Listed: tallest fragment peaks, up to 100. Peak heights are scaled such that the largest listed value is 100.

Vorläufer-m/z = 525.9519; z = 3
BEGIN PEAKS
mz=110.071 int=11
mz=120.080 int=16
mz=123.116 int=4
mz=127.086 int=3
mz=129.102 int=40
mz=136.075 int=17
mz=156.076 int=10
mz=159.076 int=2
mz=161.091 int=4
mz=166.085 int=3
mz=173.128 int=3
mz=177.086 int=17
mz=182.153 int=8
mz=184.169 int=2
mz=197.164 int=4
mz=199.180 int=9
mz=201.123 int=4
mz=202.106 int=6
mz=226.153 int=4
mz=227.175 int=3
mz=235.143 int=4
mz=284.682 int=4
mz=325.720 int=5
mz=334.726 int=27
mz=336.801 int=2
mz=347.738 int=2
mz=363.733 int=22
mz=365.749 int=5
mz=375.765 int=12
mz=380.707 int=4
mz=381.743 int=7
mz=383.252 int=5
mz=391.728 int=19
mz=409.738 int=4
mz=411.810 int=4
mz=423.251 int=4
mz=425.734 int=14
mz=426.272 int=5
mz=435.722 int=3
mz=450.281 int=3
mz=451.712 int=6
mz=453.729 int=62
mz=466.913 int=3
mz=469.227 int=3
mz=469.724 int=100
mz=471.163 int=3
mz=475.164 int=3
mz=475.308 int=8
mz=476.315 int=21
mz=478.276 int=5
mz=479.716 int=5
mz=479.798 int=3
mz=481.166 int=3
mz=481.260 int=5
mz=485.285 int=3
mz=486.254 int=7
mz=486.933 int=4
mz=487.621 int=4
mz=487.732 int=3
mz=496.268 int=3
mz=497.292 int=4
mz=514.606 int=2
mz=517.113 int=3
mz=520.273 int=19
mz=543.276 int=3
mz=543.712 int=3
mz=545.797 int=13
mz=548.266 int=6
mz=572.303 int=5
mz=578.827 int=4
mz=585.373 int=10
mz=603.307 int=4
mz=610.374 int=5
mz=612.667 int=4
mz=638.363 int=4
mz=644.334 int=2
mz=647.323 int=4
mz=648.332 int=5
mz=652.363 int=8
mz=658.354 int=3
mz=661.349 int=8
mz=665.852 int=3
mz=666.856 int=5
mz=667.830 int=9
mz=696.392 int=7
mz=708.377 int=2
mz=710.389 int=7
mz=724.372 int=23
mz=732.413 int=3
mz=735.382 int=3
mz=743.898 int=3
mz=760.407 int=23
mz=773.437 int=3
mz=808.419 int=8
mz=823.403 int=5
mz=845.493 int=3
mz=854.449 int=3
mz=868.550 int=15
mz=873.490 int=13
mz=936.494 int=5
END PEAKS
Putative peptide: KLEDGPKFLKSGDAA
Certainty: very high
Modifications: none
Calculated monoisotopic mass: 1574.8304 Da
Share of listed intensity explained: 15%
Bonds covered: 10 of 14
Precursor neutral mass: 1574.834 Da
Order not shown by the fragments: P6-K7, K10-D13
Annotation: 120.080 (imm(F)); 161.091 (y2); 469.227 (b4-NH3); 486.254 (b4); 520.273 (precursor-NH3+++); 543.276 (b5); 545.797 (y11++); 548.266 (y6); 603.307 (y12++); 661.349 (y7); 667.830 (y13++); 708.377 (b13++); 724.372 (y14++); 735.382 (b14-NH3++); 743.898 (b14++); 808.419 (y8)

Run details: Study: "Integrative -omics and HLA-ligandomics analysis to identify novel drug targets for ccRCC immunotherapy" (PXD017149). Sample source (organism): Homo sapiens. Recorded for this sample: material: tumor tissue; clinical group: clear cell renal cell carcinoma; extract: HLA class II peptides (Tü39 and L243 immunoprecipitation). The workflow contained no protease digestion step. Tandem mass spectra were obtained on LTQ Orbitrap by means of HCD fragmentation.